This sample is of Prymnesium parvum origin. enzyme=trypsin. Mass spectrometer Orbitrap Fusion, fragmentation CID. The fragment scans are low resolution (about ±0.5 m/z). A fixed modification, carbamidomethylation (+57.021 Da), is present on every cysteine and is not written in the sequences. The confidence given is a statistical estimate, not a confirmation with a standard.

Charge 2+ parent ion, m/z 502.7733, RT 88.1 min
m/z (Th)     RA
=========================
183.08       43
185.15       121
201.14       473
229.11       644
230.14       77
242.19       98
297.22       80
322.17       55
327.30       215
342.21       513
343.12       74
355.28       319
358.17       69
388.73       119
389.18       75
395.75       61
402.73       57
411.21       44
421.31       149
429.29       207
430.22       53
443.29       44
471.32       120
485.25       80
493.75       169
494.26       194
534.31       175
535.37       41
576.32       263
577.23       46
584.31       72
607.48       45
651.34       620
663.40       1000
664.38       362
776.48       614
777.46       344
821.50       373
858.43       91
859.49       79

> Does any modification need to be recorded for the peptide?
No, there is none to report.

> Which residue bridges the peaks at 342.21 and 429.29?
Delta = 87.08; match: serine (S) (residue mass 87.03).

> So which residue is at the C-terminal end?
Lysine, written K.

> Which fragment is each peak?
y5 = 576.32, y6 +S = 663.40, y7 +I = 776.48, y7^2+ = 388.73, b2 +DL = 229.11, b3 +I = 342.21, b4 +S = 429.29, b8 = 858.43, b4-18 = 411.21, a2 = 201.14, precursor-18^2+ = 493.75, b4 isotope = 430.22, y5 isotope = 577.23, y6 isotope = 664.38, y7 isotope = 777.46

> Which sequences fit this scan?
{"DLISGMLQK": "90%"}

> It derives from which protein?
non-specific serine/threonine protein kinase (AB1Y20_013329, A0AB34IN07), residues 431 to 439.

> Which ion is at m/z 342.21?
m/z 342.21: b3, the first 3 residues (DLI), charge 1+.